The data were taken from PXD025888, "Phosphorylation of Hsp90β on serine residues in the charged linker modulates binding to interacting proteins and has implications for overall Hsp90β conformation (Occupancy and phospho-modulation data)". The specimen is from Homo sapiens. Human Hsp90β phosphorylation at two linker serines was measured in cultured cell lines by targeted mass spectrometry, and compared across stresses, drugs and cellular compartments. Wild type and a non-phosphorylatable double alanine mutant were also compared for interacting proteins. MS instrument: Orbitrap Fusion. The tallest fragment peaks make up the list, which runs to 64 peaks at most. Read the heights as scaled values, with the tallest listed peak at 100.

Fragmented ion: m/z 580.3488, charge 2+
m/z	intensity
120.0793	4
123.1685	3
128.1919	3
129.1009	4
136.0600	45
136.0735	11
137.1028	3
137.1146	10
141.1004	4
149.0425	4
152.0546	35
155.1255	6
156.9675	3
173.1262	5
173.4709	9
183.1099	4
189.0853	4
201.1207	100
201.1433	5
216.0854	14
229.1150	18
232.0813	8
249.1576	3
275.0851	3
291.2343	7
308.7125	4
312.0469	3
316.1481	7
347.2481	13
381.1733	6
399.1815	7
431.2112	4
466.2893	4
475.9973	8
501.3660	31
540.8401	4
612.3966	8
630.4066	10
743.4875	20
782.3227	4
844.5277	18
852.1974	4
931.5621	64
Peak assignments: y1 +K(+8.01) at 155.1255 | y2 +K(+8.01) at 291.2343 | y4 +PL at 501.3660 | y5 +E at 630.4066 | y6 +L at 743.4875 | y7 +T at 844.5277 | y8 +S at 931.5621 | y8^2 at 466.2893 | b2 +DI at 229.1150 | b3 +S at 316.1481 | y1-H2O at 137.1146 | y5-H2O at 612.3966 | b4-H2O at 399.1815 | a2 at 201.1207 | internal ST at 189.0853 | internal PLK(+8.01) at 347.2481 | internal STLE at 431.2112
Proposed peptides:
* DISTLEPLK(+8.01)K(+8.01), probability 0.65
* DLSTIEPLK(+8.01)K(+8.01), probability 0.35
The I/L forms fit the peaks equally well.
Neutral mass: 1158.683 Da